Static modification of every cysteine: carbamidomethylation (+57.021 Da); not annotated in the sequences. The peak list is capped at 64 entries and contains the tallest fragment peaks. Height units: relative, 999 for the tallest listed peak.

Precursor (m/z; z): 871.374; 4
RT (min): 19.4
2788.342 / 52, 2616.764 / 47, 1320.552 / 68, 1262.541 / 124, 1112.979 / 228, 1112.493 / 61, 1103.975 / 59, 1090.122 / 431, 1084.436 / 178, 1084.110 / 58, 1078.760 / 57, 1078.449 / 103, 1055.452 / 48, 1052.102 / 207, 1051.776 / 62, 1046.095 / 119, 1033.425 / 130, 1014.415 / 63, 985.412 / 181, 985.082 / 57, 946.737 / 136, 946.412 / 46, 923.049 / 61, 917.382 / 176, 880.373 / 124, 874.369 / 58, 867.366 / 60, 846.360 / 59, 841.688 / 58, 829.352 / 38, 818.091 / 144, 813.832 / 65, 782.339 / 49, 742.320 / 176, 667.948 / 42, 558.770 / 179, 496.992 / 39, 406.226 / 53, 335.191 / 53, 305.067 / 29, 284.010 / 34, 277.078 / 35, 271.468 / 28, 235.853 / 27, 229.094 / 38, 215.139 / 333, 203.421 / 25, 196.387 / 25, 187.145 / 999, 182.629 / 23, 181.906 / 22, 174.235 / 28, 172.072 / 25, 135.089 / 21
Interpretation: TLNGGSDAQDGNQPQHN[+0.9840]GESNEDSKDNHEASTK, probability 0.65; TLNGGSDAQDGNQPQ[+0.9840]HNGESNEDSKDNHEASTK, probability 0.05; TLNGGSDAQDGNQPQHNGESN[+0.9840]EDSKDNHEASTK, probability 0.05; other, probability 0.25
Same sequence; the site is what is uncertain.
Neutral mass: 3481.467 Da
Fragment annotation, taking the likeliest candidate: 172.072 int. NG, 187.145 a2, 215.139 b2, 229.094 int. NGG, 335.191 y3, 406.226 y4, 558.770 y10²⁺, 742.320 y20³⁺, 874.369 y16²⁺, 880.373 y24³⁺, 923.049 y25³⁺, 946.737 y26³⁺, 985.082 y27³⁺, 985.412 y27³⁺ isotope, 1052.102 y30³⁺, 1055.452 y19-H2O²⁺, 1090.122 y31³⁺, 1103.975 y20-H2O²⁺, 1112.979 y20²⁺, 1262.541 y23²⁺

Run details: Sample source (organism): Homo sapiens. Protein digestion was performed with trypsin. The fragments were produced by HCD.